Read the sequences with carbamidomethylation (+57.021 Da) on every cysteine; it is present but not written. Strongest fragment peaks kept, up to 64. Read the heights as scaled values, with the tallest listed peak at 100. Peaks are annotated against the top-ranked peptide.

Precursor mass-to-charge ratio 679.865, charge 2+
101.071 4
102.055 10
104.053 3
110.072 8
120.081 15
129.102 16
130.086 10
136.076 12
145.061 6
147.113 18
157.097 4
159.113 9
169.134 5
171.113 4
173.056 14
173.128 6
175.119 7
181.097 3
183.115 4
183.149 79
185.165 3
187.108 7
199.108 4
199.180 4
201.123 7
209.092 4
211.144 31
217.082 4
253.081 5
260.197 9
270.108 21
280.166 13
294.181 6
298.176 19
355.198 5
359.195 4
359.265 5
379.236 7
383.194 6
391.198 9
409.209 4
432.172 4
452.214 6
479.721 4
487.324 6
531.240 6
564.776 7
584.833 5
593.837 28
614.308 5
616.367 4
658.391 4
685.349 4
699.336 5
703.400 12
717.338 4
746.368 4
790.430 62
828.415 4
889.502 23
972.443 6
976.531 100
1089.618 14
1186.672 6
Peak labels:
147.113: y1 +K
260.197: y2 +L
359.265: y3 +V
487.324: y4 +Q
616.367: y5 +E
703.400: y6 +S
790.430: y7 +S
889.502: y8 +V
976.531: y9 +S
1089.618: y10 +I
1186.672: y11 +P
593.837: y11++
173.056: b1 +[+43.0058]-E
270.108: b2 +P
383.194: b3 +I
129.102: y1-H2O
130.086: y1-NH3
584.833: y11-H2O++
452.214: b4-H2O
145.061: a1
355.198: a3
159.113: internal SV-CO
173.128: internal IS-CO
183.115: internal IS-H2O
183.149: internal PI-CO
187.108: internal SV
201.123: internal IS
211.144: internal PI
217.082: internal SE
280.166: internal PIS-H2O
298.176: internal PIS
432.172: internal SSEQ
101.071: immonium Q
102.055: immonium E
Likeliest peptide: [+43.0058]-EPISVSSEQVLK
Estimated confidence: 99%
Mods: carbamylation on the N-terminus | Chemical formula: C58H99N15O22 | Backbone bonds with an ion: 11 of 11 | Protein: Carbonic anhydrase 2 (CA2, P00918) | Protein's organism: Homo sapiens | Observed mass: 1357.715 Da

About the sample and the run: The analysed material came from Homo sapiens. Conditions of this sample: material: cell line; strain: SNU119. Digestion was done with trypsin. Fragmentation: HCD.